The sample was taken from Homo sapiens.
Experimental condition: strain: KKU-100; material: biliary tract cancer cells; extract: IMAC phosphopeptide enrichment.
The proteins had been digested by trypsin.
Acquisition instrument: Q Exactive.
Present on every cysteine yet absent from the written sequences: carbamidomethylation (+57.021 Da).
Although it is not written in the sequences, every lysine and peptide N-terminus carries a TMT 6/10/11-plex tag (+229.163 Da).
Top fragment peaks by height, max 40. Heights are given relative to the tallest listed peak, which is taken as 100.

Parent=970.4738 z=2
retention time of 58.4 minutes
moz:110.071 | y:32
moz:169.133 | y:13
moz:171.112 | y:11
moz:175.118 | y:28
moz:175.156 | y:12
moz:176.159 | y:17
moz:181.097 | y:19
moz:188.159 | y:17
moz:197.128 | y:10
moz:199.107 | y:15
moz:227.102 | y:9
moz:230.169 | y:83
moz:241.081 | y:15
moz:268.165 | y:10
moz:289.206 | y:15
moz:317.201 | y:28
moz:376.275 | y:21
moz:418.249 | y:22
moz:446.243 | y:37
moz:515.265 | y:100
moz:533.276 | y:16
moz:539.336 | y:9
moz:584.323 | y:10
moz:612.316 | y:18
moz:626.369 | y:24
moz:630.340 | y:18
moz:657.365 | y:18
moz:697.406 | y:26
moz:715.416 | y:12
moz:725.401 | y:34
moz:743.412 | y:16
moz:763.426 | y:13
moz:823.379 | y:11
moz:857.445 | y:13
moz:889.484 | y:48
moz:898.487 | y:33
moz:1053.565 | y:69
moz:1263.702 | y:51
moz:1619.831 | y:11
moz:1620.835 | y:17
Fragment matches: y1 (175.118), b1 (317.201), b2 (446.243), b3 (533.276), b5 (743.412), b3-H2O (515.265), b4-H2O (612.316), b5-H2O (725.401), a1 (289.206), a2 (418.249), a5 (715.416), PVA internal (268.165), tag ion (230.169)
Candidate: SESPIPVAEQGT(ph)LM(ox)R [60%]; alternatively SES(ph)PIPVAEQGTLM(ox)R [25%]
Taxon: Homo sapiens